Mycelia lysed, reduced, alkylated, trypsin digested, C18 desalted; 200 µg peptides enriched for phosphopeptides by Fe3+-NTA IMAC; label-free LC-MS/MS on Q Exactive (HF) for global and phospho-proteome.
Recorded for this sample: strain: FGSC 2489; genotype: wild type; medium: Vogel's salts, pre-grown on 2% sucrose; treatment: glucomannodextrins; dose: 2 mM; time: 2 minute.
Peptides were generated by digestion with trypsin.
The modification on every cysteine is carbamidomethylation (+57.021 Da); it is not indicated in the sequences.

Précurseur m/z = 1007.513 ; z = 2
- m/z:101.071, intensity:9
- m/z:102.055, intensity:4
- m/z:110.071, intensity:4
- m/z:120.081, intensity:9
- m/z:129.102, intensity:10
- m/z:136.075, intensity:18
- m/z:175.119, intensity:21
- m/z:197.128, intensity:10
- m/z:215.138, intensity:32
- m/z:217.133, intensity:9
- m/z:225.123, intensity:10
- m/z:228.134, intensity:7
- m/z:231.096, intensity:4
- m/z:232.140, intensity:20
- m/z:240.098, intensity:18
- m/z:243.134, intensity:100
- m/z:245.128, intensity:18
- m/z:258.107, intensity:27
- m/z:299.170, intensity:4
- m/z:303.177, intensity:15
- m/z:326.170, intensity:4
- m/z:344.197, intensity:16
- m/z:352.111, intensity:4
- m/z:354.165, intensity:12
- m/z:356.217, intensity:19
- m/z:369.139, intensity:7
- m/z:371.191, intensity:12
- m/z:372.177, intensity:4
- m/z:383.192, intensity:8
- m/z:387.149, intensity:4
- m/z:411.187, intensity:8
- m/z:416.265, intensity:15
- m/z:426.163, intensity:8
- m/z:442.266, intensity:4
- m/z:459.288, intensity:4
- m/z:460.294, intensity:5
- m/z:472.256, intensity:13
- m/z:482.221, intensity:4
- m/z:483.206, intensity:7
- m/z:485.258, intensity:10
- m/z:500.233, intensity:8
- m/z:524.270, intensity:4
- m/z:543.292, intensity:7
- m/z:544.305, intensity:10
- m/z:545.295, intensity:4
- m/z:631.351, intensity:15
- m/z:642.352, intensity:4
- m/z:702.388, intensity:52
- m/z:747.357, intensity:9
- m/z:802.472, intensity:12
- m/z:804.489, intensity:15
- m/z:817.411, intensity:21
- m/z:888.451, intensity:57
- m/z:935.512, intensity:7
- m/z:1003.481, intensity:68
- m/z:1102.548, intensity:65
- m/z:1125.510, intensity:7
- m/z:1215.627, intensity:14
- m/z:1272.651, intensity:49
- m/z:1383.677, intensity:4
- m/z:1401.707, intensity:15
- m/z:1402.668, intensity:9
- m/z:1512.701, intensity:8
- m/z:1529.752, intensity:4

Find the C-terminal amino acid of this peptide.
Arginine, i.e. R.

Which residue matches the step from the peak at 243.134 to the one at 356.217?
Gap: 113.083 | Match: leucine or isoleucine (L/I) | Residue mass: 113.084

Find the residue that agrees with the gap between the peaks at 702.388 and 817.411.
Delta = 115.023; match: aspartate (D) (residue mass 115.027).

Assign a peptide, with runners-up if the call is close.
LELEQEGLVDADASQLAGR (99%)

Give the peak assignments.
b2 243.134
y10 1003.481
y11 1102.548
y9 888.451
y7 702.388
y13 1272.651
a2 215.138
EQ internal 258.107
y1 175.119
y8 817.411
y2 232.140
b3 356.217
EQ-18 internal 240.098
y3 303.177
y4 416.265
y14 1401.707
y6 631.351
y12 1215.627
ELE-18 internal 354.165
LEQ internal 371.191
b2-18 225.123
b4 485.258
imm. Q 101.071
ELEQ internal 500.233
EQE-18 internal 369.139
y15 1529.752
ELE internal 372.177
imm. E 102.055
EQE internal 387.149

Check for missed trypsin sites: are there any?
None were missed.

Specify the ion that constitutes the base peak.
The ion b2 accounts for m/z 243.134: the first 2 residues (LE), charge 1+.

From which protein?
ATP phosphoribosyltransferase (his-2, Q7SDF1), residues 163 to 181.

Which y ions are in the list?
y1, y2, y3, y4, y6, y7, y8, y9, y10, y11, y12, y13, y14 and y15.